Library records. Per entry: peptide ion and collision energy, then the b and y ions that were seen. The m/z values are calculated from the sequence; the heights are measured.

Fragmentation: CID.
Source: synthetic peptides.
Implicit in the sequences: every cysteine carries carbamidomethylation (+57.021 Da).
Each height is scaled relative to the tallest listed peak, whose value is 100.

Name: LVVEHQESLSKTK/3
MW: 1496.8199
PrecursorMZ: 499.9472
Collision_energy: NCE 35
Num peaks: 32
147.113 1 y_1
213.160 7 b_2
248.160 1 y_2
288.689 1 y_5^2
312.228 1 b_3
332.205 1 y_6^2
353.698 1 b_6^2
376.255 1 y_3
396.727 1 y_7^2
418.219 1 b_7^2
441.271 1 b_4
460.756 1 y_8^2
463.287 2 y_4
518.277 1 b_9^2
529.285 3 y_9^2
561.793 1 b_10^2
576.372 1 y_5
578.330 1 b_5
593.807 7 y_10^2
625.841 1 b_11^2
643.341 100 y_11^2
663.404 1 y_6
676.364 1 b_12^2
692.875 9 y_12^2
706.388 1 b_6
792.446 1 y_7
835.431 1 b_7
920.505 1 y_8
922.463 1 b_8
1035.547 1 b_9
1057.564 1 y_9
1122.579 1 b_10

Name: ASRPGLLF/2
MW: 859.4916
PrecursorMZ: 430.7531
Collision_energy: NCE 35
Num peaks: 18
159.076 1 b_2
166.086 44 y_1
235.130 1 b_5^2
279.170 25 y_2
291.672 1 b_6^2
315.178 29 b_3
348.214 47 b_7^2
351.719 1 y_6^2
392.254 1 y_3
395.235 1 y_7^2
412.230 1 b_4
449.276 1 y_4
469.252 1 b_5
546.329 29 y_5
582.336 33 b_6
695.420 100 b_7
702.430 3 y_6
789.462 1 y_7

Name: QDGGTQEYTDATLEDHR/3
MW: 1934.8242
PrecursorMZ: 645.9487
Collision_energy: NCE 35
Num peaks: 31
175.119 1 y_1
214.106 4 y_3^2
244.093 11 b_2
278.627 3 y_4^2
301.114 10 b_3
312.178 35 y_2
335.169 20 y_5^2
358.136 1 b_4
385.693 11 y_6^2
421.212 29 y_7^2
427.205 14 y_3
459.183 8 b_5
478.725 9 y_8^2
529.249 17 y_9^2
556.247 53 y_4
587.242 5 b_6
610.781 100 y_10^2
669.331 24 y_5
675.302 83 y_11^2
739.331 80 y_12^2
770.379 27 y_6
789.855 15 y_13^2
818.366 6 y_14^2
841.416 14 y_7
846.877 93 y_15^2
881.364 10 b_16^2
904.390 27 y_16^2
956.443 12 y_8
980.396 3 b_9
1057.491 8 y_9
1267.507 1 b_12

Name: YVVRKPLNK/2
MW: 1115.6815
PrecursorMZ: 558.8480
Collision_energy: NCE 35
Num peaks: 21
236.150 11 y_4^2
261.156 29 y_2
263.139 46 b_2
323.705 1 b_5^2
362.207 4 b_3
372.232 4 b_6^2
374.240 5 y_3
378.248 3 y_6^2
427.782 36 y_7^2
428.774 17 b_7^2
471.293 57 y_4
477.316 58 y_8^2
518.309 39 b_4
599.388 16 y_5
646.404 100 b_5
743.456 8 b_6
755.489 19 y_6
854.557 55 y_7
856.540 88 b_7
953.625 22 y_8
970.583 36 b_8

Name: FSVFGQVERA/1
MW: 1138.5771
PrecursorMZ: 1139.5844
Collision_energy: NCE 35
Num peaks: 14
334.176 1 b_3
375.199 2 y_3
474.267 3 y_4
481.245 1 b_4
538.266 3 b_5
602.326 3 y_5
659.347 12 y_6
666.325 4 b_6
765.393 8 b_7
806.416 12 y_7
894.436 4 b_8
905.484 13 y_8
992.516 7 y_9
1050.537 100 b_9

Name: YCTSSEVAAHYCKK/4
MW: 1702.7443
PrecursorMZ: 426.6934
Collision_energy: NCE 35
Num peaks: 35
138.108 1 y_2^2
145.751 1 y_3^3
147.113 1 y_1
200.105 1 y_4^3
218.123 1 y_3^2
269.471 1 y_6^3
275.208 1 y_2
293.150 1 y_7^3
299.655 1 y_4^2
324.101 3 b_2
326.173 23 y_8^3
368.184 2 y_5^2
369.187 3 y_9^3
398.197 8 y_10^3
403.703 18 y_6^2
435.238 1 y_3
439.221 56 y_7^2
460.891 3 y_12^3
488.755 100 y_8^2
512.181 9 b_4
514.234 4 y_13^3
519.887 2 b_13^3
553.277 16 y_9^2
553.732 23 b_10^2
596.793 5 y_10^2
598.302 2 y_4
599.213 4 b_5
635.264 1 b_11^2
640.309 1 y_11^2
715.279 1 b_12^2
728.256 16 b_6
735.361 1 y_5
806.398 1 y_6
827.324 2 b_7
877.435 1 y_7

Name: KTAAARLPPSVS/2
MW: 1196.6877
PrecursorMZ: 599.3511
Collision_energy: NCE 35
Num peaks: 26
205.118 1 y_2
230.150 4 b_2
292.150 1 y_3
300.185 1 b_6^2
301.187 2 b_3
372.224 4 b_4
378.224 1 y_7^2
389.203 9 y_4
405.253 3 b_8^2
443.261 5 b_5
449.261 1 y_9^2
453.780 9 b_9^2
486.256 71 y_5
497.296 22 b_10^2
535.304 4 y_11^2
546.830 100 b_11^2
712.446 53 b_7
755.441 11 y_7
809.499 13 b_8
826.478 22 y_8
897.515 17 y_9
906.552 1 b_9
968.552 47 y_10
993.584 6 b_10
1069.600 63 y_11
1092.652 2 b_11

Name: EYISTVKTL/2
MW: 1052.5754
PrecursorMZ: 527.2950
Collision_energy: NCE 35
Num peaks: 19
233.150 40 y_2
281.184 1 y_5^2
293.113 29 b_2
361.245 75 y_3
381.242 12 y_7^2
406.197 14 b_3
411.224 1 b_7^2
460.313 35 y_4
461.748 13 b_8^2
462.774 2 y_8^2
493.229 3 b_4
561.361 32 y_5
594.277 3 b_5
648.393 100 y_6
693.345 16 b_6
761.477 35 y_7
821.440 12 b_7
922.488 12 b_8
924.540 1 y_8

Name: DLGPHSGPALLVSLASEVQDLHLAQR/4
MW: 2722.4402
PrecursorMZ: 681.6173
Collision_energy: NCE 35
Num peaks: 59
229.118 1 b_2
244.153 1 y_4^2
284.828 3 y_7^3
286.140 2 b_3
303.178 1 y_2
304.145 1 b_6^2
312.682 2 y_5^2
327.514 1 y_8^3
360.537 1 y_9^3
369.224 1 y_6^2
374.215 4 y_3
381.182 2 b_8^2
383.193 1 b_4
403.551 1 y_10^3
416.701 1 b_9^2
426.738 3 y_7^2
432.562 1 y_11^3
456.241 1 y_12^3
473.243 11 b_10^2
487.299 5 y_4
490.767 5 y_8^2
520.251 1 b_5
522.946 5 y_14^3
529.785 50 b_11^2
540.301 29 y_9^2
555.969 8 y_15^3
579.319 46 b_12^2
593.664 5 y_16^3
604.823 21 y_10^2
607.283 2 b_6
622.835 15 b_13^2
624.358 8 y_5
631.358 3 y_17^3
648.339 71 y_11^2
664.305 9 b_7
706.395 10 y_20^3
714.896 33 b_15^2
737.442 4 y_6
740.399 33 y_13^2
758.412 12 b_16^2
761.358 1 b_8
783.915 100 y_14^2
784.085 100 b_23^3
807.764 1 b_24^3
822.933 4 b_17^2
852.469 6 y_7
872.467 6 b_18^2
889.992 10 y_16^2
945.479 12 b_10
946.534 6 y_17^2
980.527 4 y_8
982.052 4 y_18^2
994.010 3 b_20^2
1030.579 3 y_19^2
1058.563 8 b_11
1079.596 3 y_9
1157.631 1 b_12
1175.624 1 b_23^2
1244.663 1 b_13